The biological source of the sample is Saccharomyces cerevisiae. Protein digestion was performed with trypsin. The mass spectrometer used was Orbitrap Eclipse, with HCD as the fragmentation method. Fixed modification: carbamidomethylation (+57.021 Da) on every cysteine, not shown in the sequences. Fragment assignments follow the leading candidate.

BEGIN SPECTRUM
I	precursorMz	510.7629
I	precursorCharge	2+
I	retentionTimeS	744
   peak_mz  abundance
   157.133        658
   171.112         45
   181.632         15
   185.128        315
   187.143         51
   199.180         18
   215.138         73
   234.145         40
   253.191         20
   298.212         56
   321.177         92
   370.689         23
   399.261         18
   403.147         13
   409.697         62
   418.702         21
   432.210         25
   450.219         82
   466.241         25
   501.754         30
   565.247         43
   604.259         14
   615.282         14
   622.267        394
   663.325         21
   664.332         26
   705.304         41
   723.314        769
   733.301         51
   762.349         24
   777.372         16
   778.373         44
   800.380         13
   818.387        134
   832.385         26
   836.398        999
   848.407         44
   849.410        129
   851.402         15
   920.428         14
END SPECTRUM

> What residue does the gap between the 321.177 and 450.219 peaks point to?
The distance between the peaks is 129.042, which fits the residue mass of glutamate (E), 129.043.

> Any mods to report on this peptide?
None.

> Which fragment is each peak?
234.145 y2
321.177 y3
450.219 y4
565.247 y5
622.267 y6
723.314 y7
836.398 y8
418.702 y8²⁺
185.128 b2
298.212 b3
399.261 b4
432.210 y4-H2O
604.259 y6-H2O
705.304 y7-H2O
818.387 y8-H2O
409.697 y8-H2O²⁺
466.241 y9-H2O²⁺
157.133 a2
501.754 prec-H2O²⁺
187.143 int. LT-CO
215.138 int. LT
403.147 int. TGDE

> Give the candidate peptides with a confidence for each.
#1 AILTGDESSK | 0.99

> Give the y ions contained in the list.
y2, y3, y4, y5, y6, y7 and y8.

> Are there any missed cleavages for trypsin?
Missed cleavages: none.

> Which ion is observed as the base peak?
The peak at m/z 836.398 is assigned to y8, which represents the last 8 residues (LTGDESSK), charge 1+.